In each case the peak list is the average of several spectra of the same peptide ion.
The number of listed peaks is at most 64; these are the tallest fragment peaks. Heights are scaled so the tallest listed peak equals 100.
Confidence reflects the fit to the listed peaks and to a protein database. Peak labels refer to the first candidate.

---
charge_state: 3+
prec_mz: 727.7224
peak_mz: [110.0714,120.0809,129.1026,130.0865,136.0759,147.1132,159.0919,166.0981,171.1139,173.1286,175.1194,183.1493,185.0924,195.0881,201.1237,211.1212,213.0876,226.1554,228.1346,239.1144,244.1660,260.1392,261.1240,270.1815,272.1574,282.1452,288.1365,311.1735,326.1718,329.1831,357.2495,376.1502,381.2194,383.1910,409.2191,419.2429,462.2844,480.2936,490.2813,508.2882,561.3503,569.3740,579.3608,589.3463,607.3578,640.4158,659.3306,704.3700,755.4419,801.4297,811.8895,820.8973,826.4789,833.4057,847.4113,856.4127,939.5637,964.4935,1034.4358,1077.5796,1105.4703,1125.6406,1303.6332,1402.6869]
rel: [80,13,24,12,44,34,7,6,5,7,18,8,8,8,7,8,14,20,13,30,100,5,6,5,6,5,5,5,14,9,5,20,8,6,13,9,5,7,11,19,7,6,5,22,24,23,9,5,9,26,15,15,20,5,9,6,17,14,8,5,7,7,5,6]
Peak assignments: 110.07 = immonium H | 129.10 = y1-H2O | 130.09 = y1-NH3 | 147.11 = y1 | 171.11 = int. GL | 211.12 = a2 | 226.16 = y2-H2O | 239.11 = b2 | 244.17 = y2 | 270.18 = int. GLV | 272.16 = int. TGL | 357.25 = y3 | 381.22 = a4 | 409.22 = b4 | 480.29 = a5 | 490.28 = b5-H2O | 508.29 = b5 | 579.36 = a6 | 589.35 = b6-H2O | 607.36 = b6 | 811.89 = b16-H2O 2+ | 820.90 = b16 2+ | 847.41 = b17-H2O 2+ | 856.41 = b17 2+
Sequence: HTGLVVPLDAANVDTDAIIPK with a sodium ion in place of a proton (+21.982 Da); the site is not settled (probable)
Source protein: 3-isopropylmalate dehydratase small subunit (leuD, P30126)
Taxon: Escherichia coli

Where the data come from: Origin (species): Escherichia coli. Fragmentation technique: HCD.